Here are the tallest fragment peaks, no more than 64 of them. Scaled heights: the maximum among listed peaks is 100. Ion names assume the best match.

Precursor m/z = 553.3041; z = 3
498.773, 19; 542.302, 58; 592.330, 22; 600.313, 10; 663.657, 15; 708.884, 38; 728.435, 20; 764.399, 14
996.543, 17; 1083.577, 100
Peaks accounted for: y7 728.44, y10 996.54, y10^2 498.77, y11 1083.58, y11^2 542.30, y14^2 708.88, y15-NH3^2 764.40
Match: LQAYVSGPNGEGPLKK
Match probability: 0.90
Elemental formula: C74H120N20O23 | Precursor mass error: +4.2 ppm | Bonds covered: 4 of 15 | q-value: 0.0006

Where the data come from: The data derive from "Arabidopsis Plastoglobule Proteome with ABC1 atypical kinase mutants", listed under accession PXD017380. Biological source: Arabidopsis thaliana. Proteolysis was carried out with trypsin. Data acquired on Q Exactive.